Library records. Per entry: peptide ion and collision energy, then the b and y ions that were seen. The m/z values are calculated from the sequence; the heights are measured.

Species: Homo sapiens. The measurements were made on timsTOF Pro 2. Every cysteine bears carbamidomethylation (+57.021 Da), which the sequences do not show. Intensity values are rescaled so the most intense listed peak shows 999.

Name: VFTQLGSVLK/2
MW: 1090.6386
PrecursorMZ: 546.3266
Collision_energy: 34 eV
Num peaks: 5
446.297 702 y4
503.319 675 y5
616.403 716 y6
845.509 999 y8
945.540 756 b9

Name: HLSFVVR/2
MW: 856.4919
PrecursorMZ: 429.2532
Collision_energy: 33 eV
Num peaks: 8
251.150 30 b2
274.187 309 y2
338.182 191 b3
373.256 191 y3
520.324 37 y4
584.319 114 b5
607.356 597 y5
720.440 999 y6

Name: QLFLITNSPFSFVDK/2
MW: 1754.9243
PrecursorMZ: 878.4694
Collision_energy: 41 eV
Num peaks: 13
242.150 405 b2
389.218 999 b3
502.302 519 b4
508.277 354 y4
595.309 148 y5
615.386 377 b5
839.430 582 y7
917.509 200 b8
926.462 211 y8
1040.505 480 y9
1141.552 508 y10
1254.636 411 y11
1367.721 251 y12

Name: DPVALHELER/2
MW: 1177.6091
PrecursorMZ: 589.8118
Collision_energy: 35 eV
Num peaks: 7
383.193 496 b4
417.246 607 y3
546.288 104 y4
683.347 448 y5
796.431 999 y6
867.468 663 y7
966.537 543 y8

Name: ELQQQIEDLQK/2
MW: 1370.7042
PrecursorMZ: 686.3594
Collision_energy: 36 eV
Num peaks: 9
371.193 504 b3
388.255 999 y3
503.282 689 y4
627.310 223 b5
632.325 466 y5
745.409 466 y6
873.468 359 y7
984.463 359 b8
1001.526 388 y8

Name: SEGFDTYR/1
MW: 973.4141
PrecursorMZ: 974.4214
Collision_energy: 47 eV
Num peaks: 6
338.182 377 y2
439.230 999 y3
536.199 466 b5
637.246 503 b6
758.347 851 y6
800.310 355 b7

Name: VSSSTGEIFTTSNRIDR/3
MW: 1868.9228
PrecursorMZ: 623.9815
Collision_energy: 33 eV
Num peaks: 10
555.289 741 y9^2
559.331 608 y4
611.831 974 y10^2
676.352 749 y11^2
704.863 824 y12^2
760.406 774 y6
798.902 999 y14^2
842.418 691 y15^2
885.935 666 y16^2
908.436 441 b9

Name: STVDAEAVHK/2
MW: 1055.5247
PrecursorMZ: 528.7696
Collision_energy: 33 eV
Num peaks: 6
284.172 999 y2
383.240 970 y3
583.320 650 y5
654.357 689 y6
769.384 378 y7
868.452 504 y8

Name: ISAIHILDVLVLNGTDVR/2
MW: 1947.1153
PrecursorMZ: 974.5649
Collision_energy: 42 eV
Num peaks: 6
748.472 614 b7
873.479 631 y8
1075.651 789 b10
1200.658 841 y11
1287.803 596 b12
1313.742 999 y12